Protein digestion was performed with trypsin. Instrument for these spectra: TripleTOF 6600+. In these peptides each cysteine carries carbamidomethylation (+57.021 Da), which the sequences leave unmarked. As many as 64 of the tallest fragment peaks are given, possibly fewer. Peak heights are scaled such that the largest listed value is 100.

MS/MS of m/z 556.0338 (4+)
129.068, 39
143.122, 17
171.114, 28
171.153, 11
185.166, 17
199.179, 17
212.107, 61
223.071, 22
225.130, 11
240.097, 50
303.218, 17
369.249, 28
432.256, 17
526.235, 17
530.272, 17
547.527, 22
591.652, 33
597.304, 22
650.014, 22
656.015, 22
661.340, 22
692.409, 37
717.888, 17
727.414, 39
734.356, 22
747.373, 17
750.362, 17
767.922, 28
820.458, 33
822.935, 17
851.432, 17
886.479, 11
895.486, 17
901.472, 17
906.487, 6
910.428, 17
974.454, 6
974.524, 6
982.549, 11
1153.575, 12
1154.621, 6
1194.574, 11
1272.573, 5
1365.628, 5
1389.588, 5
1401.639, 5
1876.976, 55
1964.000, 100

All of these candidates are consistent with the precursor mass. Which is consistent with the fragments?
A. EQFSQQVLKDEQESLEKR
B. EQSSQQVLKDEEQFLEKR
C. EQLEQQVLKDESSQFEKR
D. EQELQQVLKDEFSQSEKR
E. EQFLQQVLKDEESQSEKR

The peptide is EQSSQQVLKDEEQFLEKR (B). Per candidate, the matched b and y ions number 3 for A, 11 for B, 3 for C, 3 for D and 3 for E.

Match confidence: confident, 99%
Peak annotations:
- b2-H2O+, 240.10
- y2+, 303.22
- y3+, 432.26
- y9++, 597.30
- y10++, 661.34
- y5+, 692.41
- y11++, 717.89
- y6+, 820.46
- y13-NH3++, 822.94
- y14-H2O++, 886.48
- y14++, 895.49
- b12+, 1401.64
- y15+, 1876.98
- y16+, 1964.00